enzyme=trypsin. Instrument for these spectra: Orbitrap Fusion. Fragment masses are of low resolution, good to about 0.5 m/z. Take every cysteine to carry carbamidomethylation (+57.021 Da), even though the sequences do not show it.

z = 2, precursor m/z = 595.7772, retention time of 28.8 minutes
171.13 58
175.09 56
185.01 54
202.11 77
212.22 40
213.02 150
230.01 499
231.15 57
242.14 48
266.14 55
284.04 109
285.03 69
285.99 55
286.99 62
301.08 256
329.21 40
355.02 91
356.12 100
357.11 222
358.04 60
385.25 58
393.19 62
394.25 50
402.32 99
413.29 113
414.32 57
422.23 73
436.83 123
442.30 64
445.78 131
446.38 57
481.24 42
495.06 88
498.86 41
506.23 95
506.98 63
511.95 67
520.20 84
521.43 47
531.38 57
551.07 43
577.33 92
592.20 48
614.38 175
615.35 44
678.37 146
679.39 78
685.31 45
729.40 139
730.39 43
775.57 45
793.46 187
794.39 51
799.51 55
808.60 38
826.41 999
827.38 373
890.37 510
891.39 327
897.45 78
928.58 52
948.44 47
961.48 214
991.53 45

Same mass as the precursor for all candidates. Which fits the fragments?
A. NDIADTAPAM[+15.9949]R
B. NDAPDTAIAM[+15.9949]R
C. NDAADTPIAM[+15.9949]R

B, which is NDAPDTAIAM[+15.9949]R. Totals of matched b and y ions: 6 for A, 14 for B and 10 for C.

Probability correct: 0.99
Assigned peaks:
| m/z | ion |
|---|---|
| 175.09 | y1 |
| 202.11 | a2 |
| 213.02 | b2-NH3 |
| 230.01 | b2 |
| 284.04 | b3-NH3 |
| 301.08 | b3 |
| 393.19 | y3 |
| 436.83 | y8-H2O++ |
| 445.78 | y8++ |
| 481.24 | y9++ |
| 506.23 | y4 |
| 577.33 | y5 |
| 614.38 | b6 |
| 615.35 | b6 13C |
| 678.37 | y6 |
| 679.39 | y6 13C |
| 685.31 | b7 |
| 793.46 | y7 |
| 794.39 | y7 13C |
| 890.37 | y8 |
| 891.39 | y8 13C |
| 961.48 | y9 |